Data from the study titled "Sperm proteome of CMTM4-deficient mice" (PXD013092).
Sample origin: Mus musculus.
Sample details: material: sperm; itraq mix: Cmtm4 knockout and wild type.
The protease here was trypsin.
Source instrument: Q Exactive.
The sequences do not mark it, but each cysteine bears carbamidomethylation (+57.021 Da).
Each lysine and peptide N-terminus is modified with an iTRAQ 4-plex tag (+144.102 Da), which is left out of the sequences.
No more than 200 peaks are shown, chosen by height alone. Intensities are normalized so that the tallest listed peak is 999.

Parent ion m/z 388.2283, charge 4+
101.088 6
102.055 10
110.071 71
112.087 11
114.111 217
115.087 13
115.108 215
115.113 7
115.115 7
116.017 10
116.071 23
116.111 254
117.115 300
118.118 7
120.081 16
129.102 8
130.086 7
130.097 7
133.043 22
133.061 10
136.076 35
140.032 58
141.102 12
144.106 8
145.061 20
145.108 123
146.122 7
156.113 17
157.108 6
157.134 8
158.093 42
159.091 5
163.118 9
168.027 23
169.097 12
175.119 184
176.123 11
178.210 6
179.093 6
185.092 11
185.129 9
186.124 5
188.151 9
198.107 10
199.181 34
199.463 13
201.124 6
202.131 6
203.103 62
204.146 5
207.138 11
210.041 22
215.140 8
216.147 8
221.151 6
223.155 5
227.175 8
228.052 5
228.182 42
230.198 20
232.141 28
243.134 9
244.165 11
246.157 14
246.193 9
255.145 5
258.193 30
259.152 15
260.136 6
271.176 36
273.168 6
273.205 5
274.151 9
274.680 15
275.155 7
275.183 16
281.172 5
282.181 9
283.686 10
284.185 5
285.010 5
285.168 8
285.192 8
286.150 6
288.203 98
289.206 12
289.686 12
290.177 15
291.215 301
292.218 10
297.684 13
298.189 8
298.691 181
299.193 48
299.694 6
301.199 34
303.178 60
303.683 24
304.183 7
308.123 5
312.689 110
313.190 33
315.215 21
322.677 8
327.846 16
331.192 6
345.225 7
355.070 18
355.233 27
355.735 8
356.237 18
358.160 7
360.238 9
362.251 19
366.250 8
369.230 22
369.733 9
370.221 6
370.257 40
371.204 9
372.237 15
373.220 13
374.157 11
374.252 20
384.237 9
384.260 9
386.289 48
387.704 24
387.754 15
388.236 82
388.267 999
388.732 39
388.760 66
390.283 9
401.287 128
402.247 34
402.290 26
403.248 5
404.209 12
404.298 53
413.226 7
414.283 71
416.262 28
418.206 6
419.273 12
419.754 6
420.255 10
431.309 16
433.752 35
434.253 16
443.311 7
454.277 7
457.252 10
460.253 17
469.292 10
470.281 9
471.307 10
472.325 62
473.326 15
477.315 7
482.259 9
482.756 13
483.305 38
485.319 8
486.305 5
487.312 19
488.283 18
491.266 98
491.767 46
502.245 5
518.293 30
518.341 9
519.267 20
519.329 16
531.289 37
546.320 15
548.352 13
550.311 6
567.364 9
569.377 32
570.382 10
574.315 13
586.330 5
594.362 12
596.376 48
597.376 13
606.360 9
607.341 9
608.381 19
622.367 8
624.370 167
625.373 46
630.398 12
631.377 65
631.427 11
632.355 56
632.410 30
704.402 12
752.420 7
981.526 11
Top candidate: RVSHIEDPALIR
Reliability: very strong
Calculated mass: 1548.8858 Da | Bond coverage: 9 of 11 | Protein's organism: Mus musculus | Observed mass: 1548.884 Da | Stretches of unproven order: R1-S3
Fragment assignments: 117.12 reporter, 116.11 reporter, 114.11 reporter, 115.11 reporter, 175.12 y1, 624.37 b4, 401.29 y3, 145.11 whole tag, 312.69 b4(2+), 491.27 b7(2+), 288.20 y2, 110.07 imm(H), 472.33 y4, 596.38 a4, 625.37 b4+i, 491.77 b7(2+)+i, 158.09 y1-NH3, 271.18 y2-NH3, 433.75 b6(2+), 313.19 b4(2+)+i, 569.38 y5, 402.29 y3+i, 369.23 b5(2+), 487.31 b3, 327.85 b7(3+), 434.25 b6(2+)+i, 473.33 y4+i, 482.76 b7-NH3(2+), 597.38 a4+i, 289.21 y2+i, 176.12 y1+i, 112.09 imm(R-NH3), 981.53 b7, 102.06 imm(E), 570.38 y5+i, 384.26 y3-NH3, 369.73 b5(2+)+i, 470.28 b3-NH3, 606.36 b4-H2O, 282.18 PAL internal, 607.34 b4-NH3, 482.26 b7-H2O(2+), 285.19 y5(2+), 115.11 reporter, 118.12 reporter+i, 358.16 IED internal, 115.12 reporter, 157.11 y1-H2O